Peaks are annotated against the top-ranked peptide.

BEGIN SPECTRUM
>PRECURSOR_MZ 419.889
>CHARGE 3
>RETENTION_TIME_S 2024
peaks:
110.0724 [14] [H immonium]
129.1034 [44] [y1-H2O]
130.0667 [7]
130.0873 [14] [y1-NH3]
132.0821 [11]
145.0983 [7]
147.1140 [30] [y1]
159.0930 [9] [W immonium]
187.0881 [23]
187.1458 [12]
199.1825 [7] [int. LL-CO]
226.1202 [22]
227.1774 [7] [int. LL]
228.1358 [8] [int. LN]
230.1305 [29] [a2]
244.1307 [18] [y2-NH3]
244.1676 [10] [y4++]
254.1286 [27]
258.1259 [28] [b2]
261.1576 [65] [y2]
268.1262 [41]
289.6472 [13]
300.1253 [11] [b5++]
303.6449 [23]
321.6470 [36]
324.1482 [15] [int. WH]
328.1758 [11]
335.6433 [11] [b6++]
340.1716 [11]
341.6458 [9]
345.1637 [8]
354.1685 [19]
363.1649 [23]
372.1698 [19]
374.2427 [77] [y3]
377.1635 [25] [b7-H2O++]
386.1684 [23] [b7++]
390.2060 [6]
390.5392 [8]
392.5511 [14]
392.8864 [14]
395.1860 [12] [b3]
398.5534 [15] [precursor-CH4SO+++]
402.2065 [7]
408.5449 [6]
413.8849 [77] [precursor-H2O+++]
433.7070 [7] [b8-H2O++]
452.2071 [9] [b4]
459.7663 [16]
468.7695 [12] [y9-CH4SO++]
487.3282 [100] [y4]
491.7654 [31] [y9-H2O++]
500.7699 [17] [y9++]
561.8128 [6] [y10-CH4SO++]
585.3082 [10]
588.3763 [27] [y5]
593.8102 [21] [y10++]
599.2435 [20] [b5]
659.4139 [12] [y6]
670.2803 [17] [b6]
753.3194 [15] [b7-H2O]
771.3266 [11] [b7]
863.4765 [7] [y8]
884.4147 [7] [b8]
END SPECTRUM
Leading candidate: AWHGM[+15.9949]ATLLNK 0.99
Modified residues: oxidation on M5 | Elemental formula: C56H88N16O15S | Calculated mass: 1256.6336 Da | Bond coverage: 10 of 10 | Observed mass: 1256.645 Da | Order not shown by the fragments: none

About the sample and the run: The sample was prepared from Homo sapiens. The digesting enzyme was trypsin. Method used for fragmentation: HCD.